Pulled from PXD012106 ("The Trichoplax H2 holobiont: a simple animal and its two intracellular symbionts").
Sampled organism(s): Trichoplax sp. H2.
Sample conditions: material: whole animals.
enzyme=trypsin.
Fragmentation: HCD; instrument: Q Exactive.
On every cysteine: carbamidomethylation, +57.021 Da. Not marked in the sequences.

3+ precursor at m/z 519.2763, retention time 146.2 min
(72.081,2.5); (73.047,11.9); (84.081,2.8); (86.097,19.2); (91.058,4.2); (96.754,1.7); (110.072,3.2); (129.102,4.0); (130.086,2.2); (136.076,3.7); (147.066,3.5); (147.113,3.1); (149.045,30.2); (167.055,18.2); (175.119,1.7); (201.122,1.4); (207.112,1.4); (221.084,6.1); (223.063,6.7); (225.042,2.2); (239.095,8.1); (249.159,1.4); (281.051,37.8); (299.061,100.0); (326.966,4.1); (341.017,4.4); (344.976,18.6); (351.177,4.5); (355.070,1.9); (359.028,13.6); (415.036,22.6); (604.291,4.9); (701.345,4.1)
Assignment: GVHYLTLAPPSDSAK (tentative)
Measured neutral mass: 1554.807 Da
Interpreted peaks: 72.081 imm(V), 84.081 imm(K-NH3), 86.097 imm(L/I), 110.072 imm(H), 129.102 a2, 130.086 y1-NH3, 136.076 imm(Y), 147.113 y1, 201.122 y2-NH3, 351.177 y7(2+), 604.291 y6, 701.345 y7